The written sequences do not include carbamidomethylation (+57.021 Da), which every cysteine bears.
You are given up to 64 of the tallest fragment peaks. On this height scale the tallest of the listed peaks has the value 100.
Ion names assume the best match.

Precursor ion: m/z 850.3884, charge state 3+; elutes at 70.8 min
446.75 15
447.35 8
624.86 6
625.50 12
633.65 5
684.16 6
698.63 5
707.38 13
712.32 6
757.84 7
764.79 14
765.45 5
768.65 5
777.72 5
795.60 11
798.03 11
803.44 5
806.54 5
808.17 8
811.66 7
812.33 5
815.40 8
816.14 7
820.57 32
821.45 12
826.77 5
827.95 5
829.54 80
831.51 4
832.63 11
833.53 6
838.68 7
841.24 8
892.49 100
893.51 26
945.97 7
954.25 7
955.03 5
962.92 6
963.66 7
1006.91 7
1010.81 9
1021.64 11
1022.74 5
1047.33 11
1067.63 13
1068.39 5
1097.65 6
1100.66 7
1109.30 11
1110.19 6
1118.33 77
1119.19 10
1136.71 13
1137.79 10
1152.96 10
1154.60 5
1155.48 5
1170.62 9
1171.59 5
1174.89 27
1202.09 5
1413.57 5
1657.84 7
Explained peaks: 625.50 y5 | 795.60 y7 +GL | 892.49 y8 +P | 446.75 y8²⁺ | 1021.64 y9 +E | 1136.71 y10 +D | 633.65 y11²⁺ +E | 945.97 y16²⁺ | 1010.81 y17²⁺ +E | 1067.63 y18²⁺ +N | 1118.33 y19²⁺ +T | 1174.89 y20²⁺ +I | 1170.62 b10 | 707.38 b12²⁺ +NE | 764.79 b13²⁺ +D | 1657.84 b14 +E | 829.54 b14²⁺ | 1202.09 b21²⁺ | 1109.30 y19-H2O²⁺ | 820.57 b14-H2O²⁺ | 1047.33 b19-H2O²⁺ | 893.51 y8 13C | 1022.74 y9 13C | 1171.59 b10 13C
Matches: {"NSITNESHWTNEDEPGLSVYEK": "99%"}
PTMs: none; Chemical formula: C109H161N29O42; Calculated mass: 2548.1354 Da; Bond coverage: 13 of 21; Source protein: Oxidoreductase family protein (NWMN_0321, A0A0H3K658); Position in protein: 137-158; Taxon: Staphylococcus aureus

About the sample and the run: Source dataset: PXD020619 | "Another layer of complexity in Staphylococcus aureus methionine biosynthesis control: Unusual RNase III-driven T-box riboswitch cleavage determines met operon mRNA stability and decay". Sampled organism(s): Staphylococcus aureus subsp. aureus str. Newman. Recorded for this sample: strain: Newman; material: cells; medium: chemically defined medium without methionine; treatment: methionine addition after methionine deprivation; dose: 10 mM methionine; time: 240 min after methionine addition; method: Orbitrap Elite, label-free. Digestion was done with trypsin. Fragmentation mode: CID. Fragment tolerance: 0.5 m/z.